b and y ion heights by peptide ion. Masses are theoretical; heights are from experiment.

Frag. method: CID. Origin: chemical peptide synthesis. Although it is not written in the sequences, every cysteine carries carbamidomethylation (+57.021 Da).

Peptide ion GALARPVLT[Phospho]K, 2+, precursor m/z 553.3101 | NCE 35
{235.148, 1} "b5++",{242.150, 7} "b3",{283.674, 4} "b6++",{313.187, 5} "b4",{328.127, 11} "y2"
{389.750, 8} "b8++",{397.220, 3} "y6++",{432.739, 12} "y7++",{441.211, 14} "y3",{469.288, 68} "b5"
{480.257, 4} "b9++",{489.281, 14} "y8++",{524.799, 27} "y9++",{540.279, 12} "y4",{637.332, 42} "y5"
{665.409, 28} "b7",{778.493, 100} "b8",{793.433, 8} "y6",{864.470, 7} "y7",{959.507, 6} "b9"
{977.554, 7} "y8"

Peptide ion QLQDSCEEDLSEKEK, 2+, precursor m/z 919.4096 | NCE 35
{276.155, 4} "y2",{370.208, 4} "b3",{404.250, 21} "y3",{485.235, 4} "b4",{489.243, 2} "y8++"
{533.293, 15} "y4",{553.764, 4} "y9++",{620.325, 35} "y5",{677.296, 100} "y11++",{733.409, 71} "y6"
{734.809, 42} "y12++",{798.838, 17} "y13++",{846.357, 29} "b14++",{848.436, 29} "y7",{855.380, 40} "y14++"
{861.341, 4} "b7",{977.479, 25} "y8",{1105.410, 17} "b9",{1106.521, 17} "y9",{1218.494, 10} "b10"
{1266.552, 19} "y10",{1305.526, 2} "b11",{1353.584, 46} "y11",{1468.611, 21} "y12",{1562.664, 4} "b13"
{1596.669, 4} "y13"

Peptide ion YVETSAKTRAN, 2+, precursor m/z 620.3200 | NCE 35
{263.139, 39} "b2",{360.199, 13} "y3",{374.209, 8} "y7++",{424.733, 51} "y8++",{461.247, 70} "y4"
{489.254, 65} "y9++",{518.775, 30} "b9++",{538.788, 45} "y10++",{554.293, 83} "b10++",{580.261, 18} "b5"
{589.342, 99} "y5",{651.298, 8} "b6",{660.379, 34} "y6",{747.411, 52} "y7",{779.393, 8} "b7"
{848.458, 61} "y8",{880.441, 10} "b8",{977.501, 100} "y9",{1036.542, 8} "b9"

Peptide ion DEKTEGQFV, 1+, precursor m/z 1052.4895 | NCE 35
{373.172, 4} "b3",{450.235, 1} "y4",{474.219, 9} "b4",{579.277, 4} "y5",{603.262, 40} "b5"
{660.284, 10} "b6",{680.325, 17} "y6",{788.342, 56} "b7",{808.420, 44} "y7",{935.411, 88} "b8"
{937.463, 100} "y8"

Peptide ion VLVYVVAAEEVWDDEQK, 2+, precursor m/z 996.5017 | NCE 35
{312.228, 3} "b3",{404.214, 6} "y3",{475.292, 13} "b4",{519.241, 18} "y4",{524.733, 5} "y8++"
{574.360, 18} "b5",{589.254, 8} "y9++",{624.773, 8} "y10++",{634.268, 65} "y5",{660.291, 3} "y11++"
{673.428, 19} "b6",{709.825, 8} "y12++",{744.465, 27} "b7",{759.360, 8} "y13++",{815.503, 34} "b8"
{820.347, 100} "y6",{840.891, 11} "y14++",{890.425, 18} "y15++",{919.416, 35} "y7",{944.545, 47} "b9"
{946.967, 18} "y16++",{1048.458, 48} "y8",{1073.588, 48} "b10",{1172.656, 74} "b11",{1177.501, 42} "y9"
{1248.538, 45} "y10",{1319.575, 39} "y11",{1358.735, 42} "b12",{1418.643, 21} "y12",{1473.762, 8} "b13"
{1517.712, 8} "y13",{1588.789, 11} "b14",{1680.775, 6} "y14",{1717.832, 11} "b15",{1779.844, 5} "y15"
{1845.891, 6} "b16"

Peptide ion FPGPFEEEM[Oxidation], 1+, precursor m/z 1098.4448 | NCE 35
{399.203, 9} "b4",{424.138, 2} "y3",{546.271, 13} "b5",{553.181, 4} "y4",{675.314, 25} "b6"
{700.249, 3} "y5",{797.302, 30} "y6",{804.356, 42} "b7",{854.324, 100} "y7",{933.399, 94} "b8"
{951.376, 49} "y8"

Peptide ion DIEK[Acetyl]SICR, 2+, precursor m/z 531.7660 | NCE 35
{175.119, 14} "y1",{229.118, 24} "b2",{335.150, 45} "y2",{353.189, 2} "y5++",{358.161, 21} "b3"
{417.711, 100} "y6++",{444.710, 3} "b7++",{448.234, 22} "y3",{474.253, 6} "y7++",{535.266, 2} "y4"
{615.298, 12} "b5",{705.371, 55} "y5",{728.383, 7} "b6",{834.414, 67} "y6",{888.413, 19} "b7"

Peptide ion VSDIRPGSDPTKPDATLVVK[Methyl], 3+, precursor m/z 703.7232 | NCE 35
{302.135, 1} "b3",{428.761, 8} "y8++",{492.808, 11} "y9++",{543.332, 2} "y10++",{563.280, 1} "b11++"
{571.320, 11} "b5",{573.397, 2} "y5",{591.858, 88} "y11++",{627.328, 9} "b12++",{644.434, 9} "y6"
{649.372, 1} "y12++",{668.373, 4} "b6",{675.854, 4} "b13++",{692.888, 3} "y13++",{725.394, 2} "b7"
{733.368, 4} "b14++",{759.461, 3} "y7",{768.886, 1} "b15++",{769.925, 9} "y15++",{812.426, 2} "b8"
{819.410, 1} "b16++",{847.975, 1} "y16++",{856.514, 100} "y8",{875.952, 2} "b17++",{925.486, 4} "b18++"
{927.453, 100} "b9",{962.031, 2} "y18++",{975.021, 3} "b19++",{984.609, 4} "y9",{1005.547, 5} "y19++"
{1024.506, 1} "b10",{1085.656, 1} "y10",{1125.553, 17} "b11",{1253.648, 3} "b12"